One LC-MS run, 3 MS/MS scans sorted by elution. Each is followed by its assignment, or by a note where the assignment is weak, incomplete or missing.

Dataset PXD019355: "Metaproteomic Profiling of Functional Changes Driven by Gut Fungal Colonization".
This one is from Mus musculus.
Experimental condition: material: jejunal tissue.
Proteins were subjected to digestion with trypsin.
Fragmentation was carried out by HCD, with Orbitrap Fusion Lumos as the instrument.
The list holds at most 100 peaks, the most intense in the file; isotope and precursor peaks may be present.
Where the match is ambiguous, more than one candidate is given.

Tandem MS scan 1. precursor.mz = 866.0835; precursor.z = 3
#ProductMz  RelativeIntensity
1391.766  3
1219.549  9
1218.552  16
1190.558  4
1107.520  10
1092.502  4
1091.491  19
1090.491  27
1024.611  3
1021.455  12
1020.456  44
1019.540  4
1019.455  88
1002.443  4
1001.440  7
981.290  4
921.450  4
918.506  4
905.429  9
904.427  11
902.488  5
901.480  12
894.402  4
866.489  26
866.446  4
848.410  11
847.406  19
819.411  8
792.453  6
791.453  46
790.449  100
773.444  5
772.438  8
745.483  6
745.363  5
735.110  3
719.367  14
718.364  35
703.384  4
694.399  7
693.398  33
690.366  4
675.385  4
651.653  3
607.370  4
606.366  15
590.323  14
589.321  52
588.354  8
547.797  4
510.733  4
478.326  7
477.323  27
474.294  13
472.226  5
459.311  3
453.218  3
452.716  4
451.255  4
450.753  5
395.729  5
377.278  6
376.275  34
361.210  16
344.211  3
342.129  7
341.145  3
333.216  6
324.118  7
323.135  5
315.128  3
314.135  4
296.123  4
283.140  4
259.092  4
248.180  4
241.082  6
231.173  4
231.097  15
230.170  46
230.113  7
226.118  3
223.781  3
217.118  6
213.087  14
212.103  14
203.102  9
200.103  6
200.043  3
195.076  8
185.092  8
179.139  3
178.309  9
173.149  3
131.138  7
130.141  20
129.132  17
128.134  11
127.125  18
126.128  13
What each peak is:
ion	m/z
y1+ +K[TMT6plex]	376.275
y2+ +T	477.323
y3+ +E	606.366
y4+ +S	693.398
y5+ +P	790.449
y5++	395.729
y6+ +Q	918.506
b1+ +[TMT6plex]-M	361.210
b2+ +L	474.294
b3+ +D	589.321
b4+ +E	718.364
b5+ +E	847.406
b6+ +G	904.427
b7+ +D	1019.455
b8+ +A	1090.491
b9+ +Q	1218.552
y2-H2O+	459.311
y3-H2O+	588.354
y4-H2O+	675.385
y5-H2O+	772.438
y6-NH3+	901.480
y6-H2O++	450.753
y11-NH3++	745.363
b7-H2O+	1001.440
a1+	333.216
a4+	690.366
a5+	819.411
a9+	1190.558
int(PS)	185.092
int(AQ)	200.103
int(TE-CO)	203.102
int(QT-H2O)	212.103
int(TE-H2O)	213.087
int(QP)	226.118
int(QT)	230.113
int(TE)	231.097
int(EE-H2O)	241.082
int(EE)	259.092
int(PSE-H2O)	296.123
int(PSE)	314.135
int(DAQ)	315.128
tag ion	230.170
tag reporter	126.128
tag reporter	127.125
tag reporter	128.134
tag reporter	129.132
tag reporter	130.141
tag reporter	131.138
tag ion iso1	231.173
y1+ iso1	377.278
y6-H2O++ iso1	451.255
y2+ iso1	478.326
b3+ iso1	590.323
y3+ iso1	607.370
y4+ iso1	694.399
b4+ iso1	719.367
y5-H2O+ iso1	773.444
y5+ iso1	791.453
y5+ iso2	792.453
b5+ iso1	848.410
y6-NH3+ iso1	902.488
b6+ iso1	905.429
b7-H2O+ iso1	1002.443
b7+ iso1	1020.456
b7+ iso2	1021.455
b8+ iso1	1091.491
b8+ iso2	1092.502
b9+ iso1	1219.549
Proposed peptide: [TMT6plex]-MLDEEGDAQTEETQPSETK[TMT6plex] [99%]
Mods: a TMT 6/10/11-plex tag on the N-terminus and a TMT 6/10/11-plex tag on K19
Stretches of unproven order: T10-T13

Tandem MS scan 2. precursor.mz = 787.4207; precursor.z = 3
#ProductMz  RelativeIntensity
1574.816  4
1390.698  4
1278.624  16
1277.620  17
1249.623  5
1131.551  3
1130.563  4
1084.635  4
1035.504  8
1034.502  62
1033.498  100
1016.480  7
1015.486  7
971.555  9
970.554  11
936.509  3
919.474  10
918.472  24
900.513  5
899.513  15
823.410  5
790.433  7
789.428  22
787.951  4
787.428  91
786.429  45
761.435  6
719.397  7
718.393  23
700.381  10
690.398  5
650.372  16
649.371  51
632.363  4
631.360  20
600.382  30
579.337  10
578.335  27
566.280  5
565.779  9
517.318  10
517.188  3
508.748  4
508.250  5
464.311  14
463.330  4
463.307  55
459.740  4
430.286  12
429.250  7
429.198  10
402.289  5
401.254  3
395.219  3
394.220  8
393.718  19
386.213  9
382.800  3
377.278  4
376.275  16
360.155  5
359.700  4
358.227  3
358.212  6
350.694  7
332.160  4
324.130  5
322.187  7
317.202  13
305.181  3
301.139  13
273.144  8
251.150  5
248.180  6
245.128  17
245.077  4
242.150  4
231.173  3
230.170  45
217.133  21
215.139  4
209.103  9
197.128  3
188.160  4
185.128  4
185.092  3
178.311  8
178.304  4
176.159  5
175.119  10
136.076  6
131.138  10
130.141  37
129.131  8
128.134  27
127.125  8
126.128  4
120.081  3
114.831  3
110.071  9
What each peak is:
ion	m/z
y1+ +K[TMT6plex]	376.275
y2+ +S	463.307
y3+ +D	578.335
y4+ +A	649.371
y5++ +H	393.718
y6+ +I	899.513
y7+ +A	970.554
b1+ +[TMT6plex]-S	317.202
b2+ +I	430.286
b3+ +S	517.318
b4+ +N	631.360
b5+ +S	718.393
b6+ +A	789.428
b7+ +E	918.472
b8+ +D	1033.498
b10+ +PF	1277.620
b11+ +I	1390.698
b13+ +AI	1574.816
b5-H2O+	700.381
b8-H2O+	1015.486
b8-NH3+	1016.480
a2+	402.289
a5+	690.398
a6+	761.435
a10+	1249.623
int(IA)	185.128
int(HA)	209.103
int(PF-CO)	217.133
int(ED)	245.077
int(PF)	245.128
int(IH)	251.150
int(AIH)	322.187
int(HAD)	324.130
int(PFI)	358.212
int(DPF)	360.155
int(PFIA)	429.250
immonium H	110.071
immonium F	120.081
tag ion	230.170
tag reporter	126.128
tag reporter	127.125
tag reporter	128.134
tag reporter	129.131
tag reporter	130.141
tag reporter	131.138
tag ion iso1	231.173
y1+ iso1	377.278
y5++ iso1	394.220
y2+ iso1	464.311
y3+ iso1	579.337
b4+ iso1	632.363
y4+ iso1	650.372
b5+ iso1	719.397
b6+ iso1	790.433
y6+ iso1	900.513
b7+ iso1	919.474
y7+ iso1	971.555
b8+ iso1	1034.502
b8+ iso2	1035.504
b10+ iso1	1278.624
Proposed peptide: [TMT6plex]-SISNSAEDPFIAIHADSK[TMT6plex] [99%]
Mods: a TMT 6/10/11-plex tag on the N-terminus and a TMT 6/10/11-plex tag on K18
Stretches of unproven order: P9-F10

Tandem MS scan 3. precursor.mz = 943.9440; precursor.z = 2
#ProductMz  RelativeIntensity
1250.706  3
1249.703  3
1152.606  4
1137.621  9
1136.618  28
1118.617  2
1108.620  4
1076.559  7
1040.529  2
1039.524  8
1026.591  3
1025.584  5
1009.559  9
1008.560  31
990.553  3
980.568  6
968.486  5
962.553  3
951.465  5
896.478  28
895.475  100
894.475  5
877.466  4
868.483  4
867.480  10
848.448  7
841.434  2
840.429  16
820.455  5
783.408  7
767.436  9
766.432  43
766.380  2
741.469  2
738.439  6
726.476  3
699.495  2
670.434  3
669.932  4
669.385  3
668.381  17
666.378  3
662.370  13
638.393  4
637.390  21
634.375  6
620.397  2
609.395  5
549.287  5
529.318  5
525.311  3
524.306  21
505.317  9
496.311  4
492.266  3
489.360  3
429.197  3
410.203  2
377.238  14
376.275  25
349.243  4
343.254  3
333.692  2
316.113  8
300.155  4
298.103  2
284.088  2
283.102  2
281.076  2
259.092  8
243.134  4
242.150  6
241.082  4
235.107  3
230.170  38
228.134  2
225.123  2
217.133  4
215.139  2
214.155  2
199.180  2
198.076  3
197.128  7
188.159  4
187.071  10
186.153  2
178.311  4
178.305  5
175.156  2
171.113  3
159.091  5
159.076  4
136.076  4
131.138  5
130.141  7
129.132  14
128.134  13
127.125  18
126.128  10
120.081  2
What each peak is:
ion	m/z
b1+ +[TMT6plex]-F	377.238
b2+ +D	492.266
b3+ +G	549.287
b4+ +L	662.370
b5+ +W	848.448
b7+ +ID	1076.559
y2-H2O+	235.107
a1+	349.243
a4+	634.375
a5+	820.455
immonium F	120.081
immonium W	159.091
tag ion	230.170
tag reporter	126.128
tag reporter	127.125
tag reporter	128.134
tag reporter	129.132
tag reporter	130.141
tag reporter	131.138
Proposed peptide: [TMT6plex]-FDGLWIDMNEPSSF [65%] or something unlisted [35%]